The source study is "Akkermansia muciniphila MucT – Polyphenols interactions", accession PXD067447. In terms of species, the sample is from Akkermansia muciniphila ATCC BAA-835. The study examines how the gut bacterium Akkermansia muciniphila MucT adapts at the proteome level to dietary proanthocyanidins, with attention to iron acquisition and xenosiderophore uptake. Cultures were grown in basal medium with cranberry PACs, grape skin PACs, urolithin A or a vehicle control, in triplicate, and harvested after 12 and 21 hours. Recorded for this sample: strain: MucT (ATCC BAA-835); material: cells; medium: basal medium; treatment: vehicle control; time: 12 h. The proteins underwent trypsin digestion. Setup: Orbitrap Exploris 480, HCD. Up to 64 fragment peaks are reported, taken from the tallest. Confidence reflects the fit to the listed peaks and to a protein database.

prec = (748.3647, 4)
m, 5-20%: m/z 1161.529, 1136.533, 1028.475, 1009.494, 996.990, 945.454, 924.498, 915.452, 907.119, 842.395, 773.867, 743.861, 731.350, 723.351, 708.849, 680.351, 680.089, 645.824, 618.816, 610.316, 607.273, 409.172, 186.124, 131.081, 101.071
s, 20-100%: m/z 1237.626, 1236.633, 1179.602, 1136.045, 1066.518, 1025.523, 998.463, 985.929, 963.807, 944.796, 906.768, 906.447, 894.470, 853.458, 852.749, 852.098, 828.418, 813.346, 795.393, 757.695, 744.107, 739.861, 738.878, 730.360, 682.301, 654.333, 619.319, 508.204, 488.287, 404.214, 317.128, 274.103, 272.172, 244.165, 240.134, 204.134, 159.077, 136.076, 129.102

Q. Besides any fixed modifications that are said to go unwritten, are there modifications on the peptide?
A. None.

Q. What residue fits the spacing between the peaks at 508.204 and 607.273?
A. A residue mass of 99.068, that of valine (V), matches the observed gap of 99.069.

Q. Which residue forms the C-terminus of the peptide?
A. Lysine (K).

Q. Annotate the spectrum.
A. 204.134 (y2), 404.214 (y4), 682.301 (y6), 813.346 (y7), 998.463 (y9), 1161.529 (y10), 773.867 (y14++), 842.395 (y15++), 1028.475 (y18++), 1136.045 (y20++), 757.695 (y20+++), 795.393 (y21+++), 828.418 (y22+++), 852.098 (y23+++), 906.447 (y24+++), 680.089 (y24++++), 944.796 (y25+++), 708.849 (y25++++), 963.807 (y26+++), 159.077 (b2), 274.103 (b3), 508.204 (b5), 607.273 (b6), 654.333 (b12++), 915.452 (b17++), 996.990 (b18++), 129.102 (y1-H2O), 186.124 (y2-H2O), 645.824 (b12-NH3++), 131.081 (a2), 743.861 (precursor-H2O++++), 744.107 (precursor-NH3++++), 136.076 (imm(Y))

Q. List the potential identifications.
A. TGDYAVISKKEDHASNLYGKMYDAEGK
Confidence in the match: 0.99
Not ruled out: nothing close